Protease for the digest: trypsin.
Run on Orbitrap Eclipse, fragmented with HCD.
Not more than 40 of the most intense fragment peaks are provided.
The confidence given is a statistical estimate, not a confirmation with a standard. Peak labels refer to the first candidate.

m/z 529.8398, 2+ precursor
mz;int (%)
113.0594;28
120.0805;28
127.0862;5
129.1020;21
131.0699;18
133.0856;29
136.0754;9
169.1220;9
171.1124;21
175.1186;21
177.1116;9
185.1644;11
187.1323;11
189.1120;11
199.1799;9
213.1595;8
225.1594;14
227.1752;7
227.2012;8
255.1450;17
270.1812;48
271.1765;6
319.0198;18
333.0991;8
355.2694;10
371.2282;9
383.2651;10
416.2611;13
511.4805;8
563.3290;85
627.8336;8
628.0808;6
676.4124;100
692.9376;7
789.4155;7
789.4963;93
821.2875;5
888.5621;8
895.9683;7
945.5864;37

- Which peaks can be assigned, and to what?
  175.12: y1, 416.26: y3, 563.33: y4, 676.41: y5, 789.50: y6, 888.56: y7, 945.59: y8, 171.11: b2, 270.18: b3, 383.27: b4, 271.18: y2-NH3, 355.27: a4, 185.16: internal VL-CO, 199.18: internal LL-CO, 213.16: internal VL, 227.18: internal LL, 120.08: immonium F

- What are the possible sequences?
  1) LGVLLFQIR [99%]

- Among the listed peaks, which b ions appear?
  b2, b3 and b4.